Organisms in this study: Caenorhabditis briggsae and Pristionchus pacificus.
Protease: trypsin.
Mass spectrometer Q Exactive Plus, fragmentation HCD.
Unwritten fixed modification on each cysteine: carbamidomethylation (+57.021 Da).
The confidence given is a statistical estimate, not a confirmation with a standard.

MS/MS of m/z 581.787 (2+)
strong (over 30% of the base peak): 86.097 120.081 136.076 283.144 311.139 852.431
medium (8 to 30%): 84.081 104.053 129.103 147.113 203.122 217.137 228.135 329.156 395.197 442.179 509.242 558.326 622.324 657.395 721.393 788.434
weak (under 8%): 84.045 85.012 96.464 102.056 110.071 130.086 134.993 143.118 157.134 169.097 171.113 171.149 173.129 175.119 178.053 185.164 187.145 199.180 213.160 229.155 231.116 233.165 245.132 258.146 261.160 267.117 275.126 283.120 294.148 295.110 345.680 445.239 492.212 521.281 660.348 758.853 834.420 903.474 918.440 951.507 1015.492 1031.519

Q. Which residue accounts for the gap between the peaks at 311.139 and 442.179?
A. The gap equals 131.040 and corresponds to methionine (M), which has a residue mass of 131.040.

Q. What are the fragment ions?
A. y1 +K = 147.113 | y2 +M[Oxidation] = 294.148 | y3 +T = 395.197 | y4 +N = 509.242 | y5 +L = 622.324 | y6 +V = 721.393 | y7 +M = 852.431 | y8 +Y = 1015.492 | b2 +FY = 311.139 | b3 +M = 442.179 | y1-H2O = 129.103 | y1-NH3 = 130.086 | y4-CH4SO = 445.239 | y4-NH3 = 492.212 | y5-CH4SO = 558.326 | y6-CH4SO = 657.395 | y7-CH4SO = 788.434 | y7-H2O = 834.420 | a2 = 283.144 | internal VL-CO = 185.164 | internal MV-CO = 203.122 | internal VL = 213.160 | internal LN = 228.135 | internal MV = 231.116 | internal YM-CO = 267.117 | internal YM = 295.110 | imm K-NH3 = 84.081 | imm L/I = 86.097 | imm M = 104.053 | imm F = 120.081 | imm Y = 136.076

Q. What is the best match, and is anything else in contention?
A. FYMVLNTM[Oxidation]K (0.99)

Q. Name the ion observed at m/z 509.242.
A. At m/z 509.242: y4, corresponding to the last 4 residues (NTMK), charge 1+.